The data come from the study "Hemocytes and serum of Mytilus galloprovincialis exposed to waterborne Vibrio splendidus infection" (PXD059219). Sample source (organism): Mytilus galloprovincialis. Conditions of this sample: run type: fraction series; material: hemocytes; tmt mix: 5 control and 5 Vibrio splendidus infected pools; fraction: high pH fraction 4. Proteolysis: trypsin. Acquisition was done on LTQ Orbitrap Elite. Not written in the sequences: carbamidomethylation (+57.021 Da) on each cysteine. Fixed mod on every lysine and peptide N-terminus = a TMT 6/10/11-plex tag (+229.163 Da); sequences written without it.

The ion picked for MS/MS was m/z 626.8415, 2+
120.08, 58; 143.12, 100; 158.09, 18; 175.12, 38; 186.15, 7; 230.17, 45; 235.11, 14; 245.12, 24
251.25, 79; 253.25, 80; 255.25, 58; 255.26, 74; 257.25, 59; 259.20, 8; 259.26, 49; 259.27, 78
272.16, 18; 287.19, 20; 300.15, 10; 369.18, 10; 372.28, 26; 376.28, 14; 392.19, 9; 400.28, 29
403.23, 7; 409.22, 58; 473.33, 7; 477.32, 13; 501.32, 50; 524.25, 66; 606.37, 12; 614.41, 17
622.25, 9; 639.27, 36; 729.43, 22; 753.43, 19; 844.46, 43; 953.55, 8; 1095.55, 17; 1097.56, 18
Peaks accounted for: y(4) (524.25), immonium F (120.08), y(3) (409.22), b(3) (501.32), cleaved tag (230.17), b(6) (844.46), y(1) (175.12), y(5) (639.27), b(2) (400.28), a(2) (372.28), y(2)-NH3 (245.12), b(5) (729.43), b(1) (287.19), y(1)-NH3 (158.09), b(4) (614.41), int. FS (235.11), y(3)-NH3 (392.19), y(5)-NH3 (622.25), a(1) (259.20), a(3) (473.33)
Sequence: GLTIN[Deamidated]DFSR (0.99)
Modifications: deamidation on N5; Monoisotopic mass: 1251.6662 Da; Backbone bonds with an ion: 7 of 8; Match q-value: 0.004; Neutral mass: 1251.668 Da